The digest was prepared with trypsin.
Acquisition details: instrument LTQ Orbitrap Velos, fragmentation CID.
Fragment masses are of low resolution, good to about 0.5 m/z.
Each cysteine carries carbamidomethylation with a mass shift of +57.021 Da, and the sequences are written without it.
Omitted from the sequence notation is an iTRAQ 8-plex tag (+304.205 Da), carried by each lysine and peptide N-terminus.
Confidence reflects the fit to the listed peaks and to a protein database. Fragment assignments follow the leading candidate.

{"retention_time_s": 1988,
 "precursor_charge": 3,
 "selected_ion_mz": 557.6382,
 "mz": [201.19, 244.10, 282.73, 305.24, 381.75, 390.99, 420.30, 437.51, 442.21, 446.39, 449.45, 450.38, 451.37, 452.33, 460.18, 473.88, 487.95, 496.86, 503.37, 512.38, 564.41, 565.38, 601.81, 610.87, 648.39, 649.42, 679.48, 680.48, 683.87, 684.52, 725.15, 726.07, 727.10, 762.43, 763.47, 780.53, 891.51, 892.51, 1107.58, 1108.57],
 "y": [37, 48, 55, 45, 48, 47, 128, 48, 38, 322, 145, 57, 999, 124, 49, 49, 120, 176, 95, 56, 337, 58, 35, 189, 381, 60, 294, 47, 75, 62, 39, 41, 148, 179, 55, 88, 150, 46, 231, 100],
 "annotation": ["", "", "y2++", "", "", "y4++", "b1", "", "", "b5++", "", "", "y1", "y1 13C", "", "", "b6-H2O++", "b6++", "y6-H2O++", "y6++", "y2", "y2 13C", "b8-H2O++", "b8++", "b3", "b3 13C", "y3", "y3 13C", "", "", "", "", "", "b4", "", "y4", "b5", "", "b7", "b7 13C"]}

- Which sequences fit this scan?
  1) DEVNETDLK | confident, 99%